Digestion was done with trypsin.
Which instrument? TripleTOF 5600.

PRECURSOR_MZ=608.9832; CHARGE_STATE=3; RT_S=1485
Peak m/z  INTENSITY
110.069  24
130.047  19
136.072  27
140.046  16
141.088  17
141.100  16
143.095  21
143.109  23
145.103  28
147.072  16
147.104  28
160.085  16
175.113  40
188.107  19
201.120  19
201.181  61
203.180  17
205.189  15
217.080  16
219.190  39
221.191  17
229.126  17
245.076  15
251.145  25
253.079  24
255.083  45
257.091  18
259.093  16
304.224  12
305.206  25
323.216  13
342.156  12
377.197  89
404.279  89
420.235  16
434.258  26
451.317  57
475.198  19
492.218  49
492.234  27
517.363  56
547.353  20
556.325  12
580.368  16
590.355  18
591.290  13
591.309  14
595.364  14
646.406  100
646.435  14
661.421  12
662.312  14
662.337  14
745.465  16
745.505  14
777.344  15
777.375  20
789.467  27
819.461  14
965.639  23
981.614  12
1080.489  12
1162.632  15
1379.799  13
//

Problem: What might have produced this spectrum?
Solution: (itraq8)-VLEVSSEDAVN(deam)MAR 0.99

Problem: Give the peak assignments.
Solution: 377.197: y3 | 492.218: y4 | 591.290: y5 | 662.337: y6 | 777.344: y7 | 404.279: b1 | 517.363: b2 | 646.406: b3 | 745.465: b4 | 229.126: y2-NH3 | 475.198: y4-NH3

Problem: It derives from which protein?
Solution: Cysteine synthase (Ahy_B04g072149, A0A444ZMJ6), residues 302 to 315; the same sequence is also encoded elsewhere (other genes: 1).

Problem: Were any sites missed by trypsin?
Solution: None were missed.

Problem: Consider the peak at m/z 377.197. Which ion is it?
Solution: Peak m/z 377.197 -> y3: the last 3 residues (MAR), charge 1+.